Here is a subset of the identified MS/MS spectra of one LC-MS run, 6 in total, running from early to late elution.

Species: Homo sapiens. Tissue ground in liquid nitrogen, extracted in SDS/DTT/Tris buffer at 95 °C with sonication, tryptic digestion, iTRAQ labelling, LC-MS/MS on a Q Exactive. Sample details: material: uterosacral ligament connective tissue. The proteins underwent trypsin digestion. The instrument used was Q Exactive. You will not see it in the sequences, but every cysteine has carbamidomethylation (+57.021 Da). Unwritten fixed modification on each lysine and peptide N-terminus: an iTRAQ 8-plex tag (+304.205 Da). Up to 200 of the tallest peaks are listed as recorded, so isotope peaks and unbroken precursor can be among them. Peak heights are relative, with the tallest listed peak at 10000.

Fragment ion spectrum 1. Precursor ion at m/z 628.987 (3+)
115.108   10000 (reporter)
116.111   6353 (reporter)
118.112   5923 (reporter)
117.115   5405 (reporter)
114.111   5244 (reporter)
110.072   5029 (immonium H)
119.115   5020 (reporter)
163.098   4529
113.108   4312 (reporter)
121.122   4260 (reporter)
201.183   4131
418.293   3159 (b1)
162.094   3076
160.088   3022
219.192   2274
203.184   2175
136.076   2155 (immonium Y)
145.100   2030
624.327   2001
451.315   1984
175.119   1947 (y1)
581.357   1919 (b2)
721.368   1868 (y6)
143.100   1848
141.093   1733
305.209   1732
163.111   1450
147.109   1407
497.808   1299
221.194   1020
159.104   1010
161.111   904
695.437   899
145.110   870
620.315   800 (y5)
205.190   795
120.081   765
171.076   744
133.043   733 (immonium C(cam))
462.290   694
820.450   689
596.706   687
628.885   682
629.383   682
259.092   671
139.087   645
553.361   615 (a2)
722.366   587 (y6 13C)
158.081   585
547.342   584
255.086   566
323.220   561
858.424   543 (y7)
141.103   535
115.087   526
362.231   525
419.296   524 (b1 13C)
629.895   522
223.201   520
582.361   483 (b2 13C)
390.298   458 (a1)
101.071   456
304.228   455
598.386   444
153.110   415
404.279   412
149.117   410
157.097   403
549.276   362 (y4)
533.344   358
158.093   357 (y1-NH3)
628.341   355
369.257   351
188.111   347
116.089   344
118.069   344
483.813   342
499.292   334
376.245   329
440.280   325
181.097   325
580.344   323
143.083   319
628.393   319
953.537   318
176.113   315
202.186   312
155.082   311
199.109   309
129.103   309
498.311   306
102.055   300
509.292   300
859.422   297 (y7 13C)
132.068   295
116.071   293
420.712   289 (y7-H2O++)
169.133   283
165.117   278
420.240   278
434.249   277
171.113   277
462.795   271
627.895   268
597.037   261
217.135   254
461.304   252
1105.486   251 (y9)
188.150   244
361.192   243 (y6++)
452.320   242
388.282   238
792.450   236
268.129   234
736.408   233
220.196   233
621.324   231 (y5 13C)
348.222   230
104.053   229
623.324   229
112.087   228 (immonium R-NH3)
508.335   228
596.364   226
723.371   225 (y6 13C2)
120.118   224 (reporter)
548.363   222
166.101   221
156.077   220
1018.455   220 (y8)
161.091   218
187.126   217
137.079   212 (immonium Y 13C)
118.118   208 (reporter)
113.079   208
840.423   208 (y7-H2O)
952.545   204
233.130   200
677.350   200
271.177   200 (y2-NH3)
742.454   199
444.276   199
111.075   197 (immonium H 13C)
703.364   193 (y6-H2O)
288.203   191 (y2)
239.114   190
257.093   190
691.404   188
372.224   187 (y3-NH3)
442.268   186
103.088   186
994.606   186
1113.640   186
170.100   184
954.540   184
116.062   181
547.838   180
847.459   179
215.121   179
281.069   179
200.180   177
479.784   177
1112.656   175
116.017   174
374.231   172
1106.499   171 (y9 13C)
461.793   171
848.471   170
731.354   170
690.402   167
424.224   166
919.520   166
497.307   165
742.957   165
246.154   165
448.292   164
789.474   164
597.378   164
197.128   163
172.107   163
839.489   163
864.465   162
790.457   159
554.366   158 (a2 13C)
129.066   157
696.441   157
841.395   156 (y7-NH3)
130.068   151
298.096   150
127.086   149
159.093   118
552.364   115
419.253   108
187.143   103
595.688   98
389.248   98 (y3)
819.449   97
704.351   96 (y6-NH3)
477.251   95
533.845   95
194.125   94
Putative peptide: LYPTSCHTACTLR as its M+1 isotope [99%]
Modified residues: only the fixed ones
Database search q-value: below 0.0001
Protein match: Lactadherin (MFGE8, Q08431)

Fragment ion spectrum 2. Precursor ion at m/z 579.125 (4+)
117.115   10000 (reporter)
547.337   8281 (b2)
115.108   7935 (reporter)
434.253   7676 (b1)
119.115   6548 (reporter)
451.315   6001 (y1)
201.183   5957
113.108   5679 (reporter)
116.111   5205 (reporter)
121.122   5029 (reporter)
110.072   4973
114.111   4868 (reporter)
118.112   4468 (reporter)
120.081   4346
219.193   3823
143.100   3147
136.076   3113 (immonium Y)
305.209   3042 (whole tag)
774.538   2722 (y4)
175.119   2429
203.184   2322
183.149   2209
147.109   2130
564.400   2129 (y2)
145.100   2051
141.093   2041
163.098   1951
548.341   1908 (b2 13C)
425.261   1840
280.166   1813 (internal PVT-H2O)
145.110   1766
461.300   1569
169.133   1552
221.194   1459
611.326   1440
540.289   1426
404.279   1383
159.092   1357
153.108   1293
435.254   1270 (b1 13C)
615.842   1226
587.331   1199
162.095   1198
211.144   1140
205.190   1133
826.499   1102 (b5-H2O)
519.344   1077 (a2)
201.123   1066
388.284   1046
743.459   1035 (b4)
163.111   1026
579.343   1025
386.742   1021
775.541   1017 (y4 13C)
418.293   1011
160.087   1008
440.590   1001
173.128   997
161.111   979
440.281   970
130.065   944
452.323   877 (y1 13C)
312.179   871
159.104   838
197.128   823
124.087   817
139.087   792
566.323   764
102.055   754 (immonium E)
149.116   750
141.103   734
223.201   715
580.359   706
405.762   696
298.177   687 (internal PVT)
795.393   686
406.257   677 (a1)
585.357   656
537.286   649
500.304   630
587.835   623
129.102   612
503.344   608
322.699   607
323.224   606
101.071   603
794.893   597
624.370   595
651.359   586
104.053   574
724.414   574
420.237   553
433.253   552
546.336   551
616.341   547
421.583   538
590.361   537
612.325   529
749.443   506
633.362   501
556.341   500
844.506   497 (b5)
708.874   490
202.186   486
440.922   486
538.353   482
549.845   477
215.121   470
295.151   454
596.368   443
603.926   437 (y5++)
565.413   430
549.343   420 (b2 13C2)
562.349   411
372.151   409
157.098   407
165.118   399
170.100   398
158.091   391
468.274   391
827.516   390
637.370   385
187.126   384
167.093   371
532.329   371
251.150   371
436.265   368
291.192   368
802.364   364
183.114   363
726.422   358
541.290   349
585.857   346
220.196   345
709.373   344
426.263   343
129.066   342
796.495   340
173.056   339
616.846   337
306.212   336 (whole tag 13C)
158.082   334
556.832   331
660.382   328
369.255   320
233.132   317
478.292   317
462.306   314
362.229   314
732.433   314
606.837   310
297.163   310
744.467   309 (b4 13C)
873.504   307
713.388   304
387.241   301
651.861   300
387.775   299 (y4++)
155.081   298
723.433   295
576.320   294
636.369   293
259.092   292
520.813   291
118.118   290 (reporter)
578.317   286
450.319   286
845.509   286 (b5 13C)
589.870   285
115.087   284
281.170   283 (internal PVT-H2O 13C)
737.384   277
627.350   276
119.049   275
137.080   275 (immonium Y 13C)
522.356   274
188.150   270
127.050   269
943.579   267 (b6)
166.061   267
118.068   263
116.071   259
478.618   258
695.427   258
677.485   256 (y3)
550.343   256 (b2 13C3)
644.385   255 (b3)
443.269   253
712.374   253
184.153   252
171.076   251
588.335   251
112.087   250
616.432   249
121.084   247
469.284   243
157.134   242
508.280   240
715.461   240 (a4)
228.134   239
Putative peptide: EIPVTVYKPIIK as its M+1 isotope [99%]
Modified residues: only the fixed ones
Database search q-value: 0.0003
Protein match: Isoform 2 of Periostin (POSTN, Q15063-2)

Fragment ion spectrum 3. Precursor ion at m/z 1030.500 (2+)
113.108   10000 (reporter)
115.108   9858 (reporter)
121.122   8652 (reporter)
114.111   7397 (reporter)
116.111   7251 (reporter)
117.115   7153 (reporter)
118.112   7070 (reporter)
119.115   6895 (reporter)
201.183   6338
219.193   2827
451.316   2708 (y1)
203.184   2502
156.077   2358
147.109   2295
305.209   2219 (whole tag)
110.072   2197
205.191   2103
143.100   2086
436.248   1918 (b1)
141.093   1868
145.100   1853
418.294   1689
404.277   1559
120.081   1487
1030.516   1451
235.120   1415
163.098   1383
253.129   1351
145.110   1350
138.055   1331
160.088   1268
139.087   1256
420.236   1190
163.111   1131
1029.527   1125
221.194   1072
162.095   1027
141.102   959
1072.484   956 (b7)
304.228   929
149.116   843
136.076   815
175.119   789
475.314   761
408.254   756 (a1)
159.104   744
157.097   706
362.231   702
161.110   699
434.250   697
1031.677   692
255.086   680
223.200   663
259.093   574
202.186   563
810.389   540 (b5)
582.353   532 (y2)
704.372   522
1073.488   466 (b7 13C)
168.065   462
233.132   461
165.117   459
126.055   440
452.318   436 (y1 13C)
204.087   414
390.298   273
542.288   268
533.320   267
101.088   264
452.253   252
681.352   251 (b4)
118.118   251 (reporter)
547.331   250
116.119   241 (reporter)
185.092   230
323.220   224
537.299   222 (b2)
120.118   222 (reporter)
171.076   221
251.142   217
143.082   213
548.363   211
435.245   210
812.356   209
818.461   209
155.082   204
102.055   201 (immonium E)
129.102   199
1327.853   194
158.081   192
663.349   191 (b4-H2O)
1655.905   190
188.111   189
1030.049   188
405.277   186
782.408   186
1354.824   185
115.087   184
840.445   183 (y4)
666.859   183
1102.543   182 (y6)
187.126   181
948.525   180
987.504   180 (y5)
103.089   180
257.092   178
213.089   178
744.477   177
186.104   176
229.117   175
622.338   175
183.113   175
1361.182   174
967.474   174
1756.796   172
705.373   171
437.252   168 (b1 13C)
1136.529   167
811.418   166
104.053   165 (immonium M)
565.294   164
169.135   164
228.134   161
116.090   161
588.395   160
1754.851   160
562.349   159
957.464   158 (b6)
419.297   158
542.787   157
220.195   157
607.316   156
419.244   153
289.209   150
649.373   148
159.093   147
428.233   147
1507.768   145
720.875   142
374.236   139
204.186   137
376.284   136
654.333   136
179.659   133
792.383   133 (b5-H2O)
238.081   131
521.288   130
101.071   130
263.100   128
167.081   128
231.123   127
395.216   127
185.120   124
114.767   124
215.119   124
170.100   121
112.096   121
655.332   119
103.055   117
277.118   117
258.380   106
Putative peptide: MTGSEFDFEEMK as its M+1 isotope [90%]
Modified residues: only the fixed ones
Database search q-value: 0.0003
Protein match: Rab GDP dissociation inhibitor beta (GDI2, P50395)

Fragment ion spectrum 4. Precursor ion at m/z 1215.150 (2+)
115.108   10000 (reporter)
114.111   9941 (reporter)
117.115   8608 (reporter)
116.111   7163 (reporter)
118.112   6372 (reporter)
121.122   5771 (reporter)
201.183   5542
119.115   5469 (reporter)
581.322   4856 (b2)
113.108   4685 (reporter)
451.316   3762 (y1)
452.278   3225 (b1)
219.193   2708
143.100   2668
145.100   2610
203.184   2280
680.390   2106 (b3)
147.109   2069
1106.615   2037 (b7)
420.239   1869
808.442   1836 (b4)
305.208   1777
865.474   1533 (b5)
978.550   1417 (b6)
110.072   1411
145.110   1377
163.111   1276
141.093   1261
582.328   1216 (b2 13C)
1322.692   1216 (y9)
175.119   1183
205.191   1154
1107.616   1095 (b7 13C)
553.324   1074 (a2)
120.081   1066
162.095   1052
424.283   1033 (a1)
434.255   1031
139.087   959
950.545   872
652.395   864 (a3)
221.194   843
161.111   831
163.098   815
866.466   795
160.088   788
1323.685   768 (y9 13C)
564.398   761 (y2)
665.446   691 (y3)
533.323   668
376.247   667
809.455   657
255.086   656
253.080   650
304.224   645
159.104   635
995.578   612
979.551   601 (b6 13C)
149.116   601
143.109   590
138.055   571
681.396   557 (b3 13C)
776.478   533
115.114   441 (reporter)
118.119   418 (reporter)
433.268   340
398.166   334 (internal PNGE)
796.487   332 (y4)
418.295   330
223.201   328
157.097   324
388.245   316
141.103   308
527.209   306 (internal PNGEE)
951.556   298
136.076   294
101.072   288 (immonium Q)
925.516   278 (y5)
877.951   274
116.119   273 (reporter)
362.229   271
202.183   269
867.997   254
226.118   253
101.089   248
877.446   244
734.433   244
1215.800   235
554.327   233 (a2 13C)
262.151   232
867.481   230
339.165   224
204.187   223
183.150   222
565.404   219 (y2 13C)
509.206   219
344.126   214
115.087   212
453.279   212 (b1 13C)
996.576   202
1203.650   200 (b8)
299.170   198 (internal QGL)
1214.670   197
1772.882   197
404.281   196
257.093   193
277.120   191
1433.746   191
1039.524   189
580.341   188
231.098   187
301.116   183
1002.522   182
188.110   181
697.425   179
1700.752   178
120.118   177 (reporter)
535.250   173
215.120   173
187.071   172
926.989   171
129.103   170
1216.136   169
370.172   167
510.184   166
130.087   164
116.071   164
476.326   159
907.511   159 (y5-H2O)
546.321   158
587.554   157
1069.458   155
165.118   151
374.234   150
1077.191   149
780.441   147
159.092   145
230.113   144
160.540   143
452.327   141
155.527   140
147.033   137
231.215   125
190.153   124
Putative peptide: FEVQGLQPNGEEMTLK as its M+1 isotope [99%]
Modified residues: only the fixed ones
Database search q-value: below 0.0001
Protein match: Ubiquitin-like modifier-activating enzyme 1 (UBA1, P22314)

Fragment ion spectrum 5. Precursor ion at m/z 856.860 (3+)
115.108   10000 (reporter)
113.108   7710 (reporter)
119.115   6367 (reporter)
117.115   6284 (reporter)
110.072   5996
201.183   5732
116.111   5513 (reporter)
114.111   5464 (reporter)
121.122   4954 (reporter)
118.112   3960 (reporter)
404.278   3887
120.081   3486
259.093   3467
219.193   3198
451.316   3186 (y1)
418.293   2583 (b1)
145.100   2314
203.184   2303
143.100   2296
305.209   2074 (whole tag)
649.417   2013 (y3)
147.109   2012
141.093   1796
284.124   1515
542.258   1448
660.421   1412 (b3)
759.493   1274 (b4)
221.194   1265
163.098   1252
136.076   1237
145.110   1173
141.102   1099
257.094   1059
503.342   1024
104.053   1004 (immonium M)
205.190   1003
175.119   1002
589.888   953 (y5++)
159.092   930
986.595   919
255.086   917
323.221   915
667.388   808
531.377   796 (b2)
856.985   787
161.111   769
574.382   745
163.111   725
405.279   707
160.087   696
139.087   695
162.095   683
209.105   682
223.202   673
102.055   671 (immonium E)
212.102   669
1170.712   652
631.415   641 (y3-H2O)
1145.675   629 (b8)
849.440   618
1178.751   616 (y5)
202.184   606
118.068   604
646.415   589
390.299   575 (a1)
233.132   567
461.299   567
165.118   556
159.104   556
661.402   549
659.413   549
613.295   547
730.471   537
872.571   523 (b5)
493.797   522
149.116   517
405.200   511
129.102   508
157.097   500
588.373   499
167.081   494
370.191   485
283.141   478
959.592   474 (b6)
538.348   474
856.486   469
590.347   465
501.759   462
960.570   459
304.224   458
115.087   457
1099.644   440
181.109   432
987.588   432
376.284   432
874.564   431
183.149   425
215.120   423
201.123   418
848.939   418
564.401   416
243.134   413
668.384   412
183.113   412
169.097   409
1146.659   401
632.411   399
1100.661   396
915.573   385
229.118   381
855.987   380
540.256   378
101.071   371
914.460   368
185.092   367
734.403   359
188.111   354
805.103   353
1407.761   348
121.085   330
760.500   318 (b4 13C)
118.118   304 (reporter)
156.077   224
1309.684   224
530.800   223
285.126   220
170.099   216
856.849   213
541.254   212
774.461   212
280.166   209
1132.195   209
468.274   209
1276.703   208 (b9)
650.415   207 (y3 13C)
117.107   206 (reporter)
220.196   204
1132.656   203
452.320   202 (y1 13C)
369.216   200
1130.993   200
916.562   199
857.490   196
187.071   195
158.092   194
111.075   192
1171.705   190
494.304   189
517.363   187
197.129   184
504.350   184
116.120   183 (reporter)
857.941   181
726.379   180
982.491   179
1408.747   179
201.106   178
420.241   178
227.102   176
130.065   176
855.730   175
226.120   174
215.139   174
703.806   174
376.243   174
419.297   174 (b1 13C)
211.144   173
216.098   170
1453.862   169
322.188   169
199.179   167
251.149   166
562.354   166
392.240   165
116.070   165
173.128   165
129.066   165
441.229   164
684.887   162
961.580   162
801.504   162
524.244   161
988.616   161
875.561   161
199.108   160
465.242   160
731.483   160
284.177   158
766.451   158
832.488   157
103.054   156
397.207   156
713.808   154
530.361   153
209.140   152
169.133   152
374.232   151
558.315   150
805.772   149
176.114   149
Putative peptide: LLEVLSGEMLPKPTK as its M+1 isotope [99%]
Modified residues: only the fixed ones
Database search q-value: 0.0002
Protein match: Spectrin beta chain, erythrocytic (SPTB, P11277)

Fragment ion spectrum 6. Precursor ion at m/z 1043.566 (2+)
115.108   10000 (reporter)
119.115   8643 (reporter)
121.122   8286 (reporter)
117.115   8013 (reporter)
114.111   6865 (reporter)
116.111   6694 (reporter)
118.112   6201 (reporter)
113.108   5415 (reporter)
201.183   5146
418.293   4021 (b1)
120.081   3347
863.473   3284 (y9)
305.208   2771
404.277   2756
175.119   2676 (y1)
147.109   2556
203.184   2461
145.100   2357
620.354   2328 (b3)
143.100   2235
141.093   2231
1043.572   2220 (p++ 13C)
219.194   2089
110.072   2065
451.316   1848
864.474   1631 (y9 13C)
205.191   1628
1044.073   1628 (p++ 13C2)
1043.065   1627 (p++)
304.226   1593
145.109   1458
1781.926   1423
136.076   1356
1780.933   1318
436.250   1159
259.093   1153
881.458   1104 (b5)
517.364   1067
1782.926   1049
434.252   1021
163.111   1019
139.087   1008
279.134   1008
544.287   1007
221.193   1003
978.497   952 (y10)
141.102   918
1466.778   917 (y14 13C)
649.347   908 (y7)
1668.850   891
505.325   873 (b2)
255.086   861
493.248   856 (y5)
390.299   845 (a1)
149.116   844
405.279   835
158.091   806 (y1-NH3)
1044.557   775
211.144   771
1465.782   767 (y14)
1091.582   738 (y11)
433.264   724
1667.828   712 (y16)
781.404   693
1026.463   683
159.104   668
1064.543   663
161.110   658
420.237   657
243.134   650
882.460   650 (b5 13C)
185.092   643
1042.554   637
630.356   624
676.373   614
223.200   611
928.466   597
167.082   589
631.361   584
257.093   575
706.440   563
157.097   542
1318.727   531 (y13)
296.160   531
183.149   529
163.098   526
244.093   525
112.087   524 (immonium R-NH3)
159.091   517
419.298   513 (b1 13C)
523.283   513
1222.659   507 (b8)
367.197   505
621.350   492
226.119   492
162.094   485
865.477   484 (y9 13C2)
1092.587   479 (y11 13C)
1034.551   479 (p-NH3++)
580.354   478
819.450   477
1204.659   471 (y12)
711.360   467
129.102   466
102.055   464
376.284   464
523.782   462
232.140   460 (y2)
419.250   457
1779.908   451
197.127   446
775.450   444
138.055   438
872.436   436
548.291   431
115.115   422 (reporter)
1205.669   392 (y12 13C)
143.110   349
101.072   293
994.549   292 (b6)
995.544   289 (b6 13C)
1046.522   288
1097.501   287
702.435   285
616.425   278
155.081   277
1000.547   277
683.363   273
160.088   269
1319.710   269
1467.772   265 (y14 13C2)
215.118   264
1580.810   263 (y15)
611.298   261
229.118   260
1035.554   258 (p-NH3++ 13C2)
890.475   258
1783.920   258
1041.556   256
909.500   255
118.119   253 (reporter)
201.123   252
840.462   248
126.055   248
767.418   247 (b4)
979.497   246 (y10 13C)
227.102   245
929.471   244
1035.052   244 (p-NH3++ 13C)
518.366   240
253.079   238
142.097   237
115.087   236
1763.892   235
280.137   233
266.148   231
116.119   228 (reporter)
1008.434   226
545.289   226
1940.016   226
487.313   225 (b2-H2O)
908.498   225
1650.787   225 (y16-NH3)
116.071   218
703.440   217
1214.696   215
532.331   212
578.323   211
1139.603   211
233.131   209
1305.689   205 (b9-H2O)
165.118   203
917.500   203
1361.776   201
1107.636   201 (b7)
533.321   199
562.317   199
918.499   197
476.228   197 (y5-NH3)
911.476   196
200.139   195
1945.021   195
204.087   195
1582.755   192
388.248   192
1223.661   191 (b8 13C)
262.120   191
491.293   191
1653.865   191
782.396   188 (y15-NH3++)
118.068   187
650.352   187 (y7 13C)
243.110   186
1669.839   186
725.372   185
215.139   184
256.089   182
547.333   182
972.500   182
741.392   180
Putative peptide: LSDFNIIDTLGVGGFGR as its M+1 isotope [99%]
Modified residues: only the fixed ones
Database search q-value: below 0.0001
Protein match: cGMP-dependent protein kinase 1 (PRKG1, Q13976)